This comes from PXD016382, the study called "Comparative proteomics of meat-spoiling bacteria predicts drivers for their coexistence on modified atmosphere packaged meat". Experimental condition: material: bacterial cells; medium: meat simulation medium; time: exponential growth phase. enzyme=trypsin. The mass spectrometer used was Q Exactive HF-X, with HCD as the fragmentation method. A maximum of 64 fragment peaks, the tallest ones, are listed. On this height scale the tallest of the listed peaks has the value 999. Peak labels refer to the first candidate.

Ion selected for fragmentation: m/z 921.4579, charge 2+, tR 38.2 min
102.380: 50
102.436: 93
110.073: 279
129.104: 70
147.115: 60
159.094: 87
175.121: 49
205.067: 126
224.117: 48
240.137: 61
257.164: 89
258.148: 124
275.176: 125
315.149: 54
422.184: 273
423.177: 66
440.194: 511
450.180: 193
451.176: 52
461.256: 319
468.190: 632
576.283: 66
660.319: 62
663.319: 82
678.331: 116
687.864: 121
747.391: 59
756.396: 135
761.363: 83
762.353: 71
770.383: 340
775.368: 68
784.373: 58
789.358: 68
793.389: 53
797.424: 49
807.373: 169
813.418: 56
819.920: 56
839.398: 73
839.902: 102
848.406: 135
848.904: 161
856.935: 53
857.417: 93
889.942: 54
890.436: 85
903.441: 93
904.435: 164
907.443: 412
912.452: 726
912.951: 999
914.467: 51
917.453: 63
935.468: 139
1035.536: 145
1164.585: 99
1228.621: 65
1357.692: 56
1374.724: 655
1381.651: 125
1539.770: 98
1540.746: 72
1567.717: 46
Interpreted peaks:
147.115,y1 +K
275.176,y2 +Q
461.256,y3 +W
576.283,y4 +D
663.319,y5 +S
907.443,y7 +PF
1035.536,y8 +K
1164.585,y9 +E
1374.724,y11 +PI
687.864,y11++
756.396,y12++ +H
813.418,y13++ +N
856.935,y14++ +S
468.190,b4
678.331,b6 +PI
807.373,b7 +E
935.468,b8 +K
1381.651,b12
784.373,b13++ +W
848.406,b14++ +Q
129.104,y1-H2O
257.164,y2-H2O
258.148,y2-NH3
1357.692,y11-NH3
747.391,y12-H2O++
450.180,b4-H2O
660.319,b6-H2O
789.358,b7-H2O
917.453,b8-H2O
775.368,b13-H2O++
839.398,b14-H2O++
440.194,a4
912.452,precursor-H2O++
912.951,precursor-NH3++
315.149,int. WQ
110.073,imm. H
159.094,imm. W
839.902,b14-H2O++ M+1
848.904,b14++ M+1
Peptide matches:
- ESNHPIEKPFSDWQK | 0.99
Modified residues: none | Calculated monoisotopic mass: 1840.8744 Da | Precursor error: +14.6 ppm | Explained intensity: 77% | Protein match: DNA-directed RNA polymerase subunit beta' (rpoC, A0AAW9JXY1) | Protein positions: 547-561